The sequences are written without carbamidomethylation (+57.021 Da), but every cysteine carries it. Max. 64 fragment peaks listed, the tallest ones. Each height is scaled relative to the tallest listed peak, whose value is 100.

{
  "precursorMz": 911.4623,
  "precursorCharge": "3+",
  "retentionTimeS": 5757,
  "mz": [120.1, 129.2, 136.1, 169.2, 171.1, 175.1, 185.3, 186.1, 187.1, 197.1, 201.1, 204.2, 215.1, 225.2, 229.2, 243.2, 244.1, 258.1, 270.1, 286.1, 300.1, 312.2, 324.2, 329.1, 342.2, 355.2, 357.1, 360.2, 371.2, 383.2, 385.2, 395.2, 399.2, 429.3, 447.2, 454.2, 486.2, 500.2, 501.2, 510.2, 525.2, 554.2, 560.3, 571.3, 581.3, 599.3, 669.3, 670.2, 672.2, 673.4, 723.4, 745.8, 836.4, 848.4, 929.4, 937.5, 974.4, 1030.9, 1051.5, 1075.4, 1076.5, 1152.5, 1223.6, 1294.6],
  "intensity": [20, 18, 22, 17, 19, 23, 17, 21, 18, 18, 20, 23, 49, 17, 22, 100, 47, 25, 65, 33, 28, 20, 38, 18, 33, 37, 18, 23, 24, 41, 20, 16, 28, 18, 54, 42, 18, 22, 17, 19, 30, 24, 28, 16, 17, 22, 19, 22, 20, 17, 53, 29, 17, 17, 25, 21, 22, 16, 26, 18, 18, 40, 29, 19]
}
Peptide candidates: none found
Neutral mass: 2731.365 Da

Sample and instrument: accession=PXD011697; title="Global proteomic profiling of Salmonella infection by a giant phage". Sample: Salmonella phage SPN3US. Experimental condition: material: cells; medium: M9CA medium with glucose. Protein digestion was performed with trypsin. The mass spectrometer was Orbitrap Fusion Lumos. Fragments were measured at unit resolution, so match them within 0.5 m/z.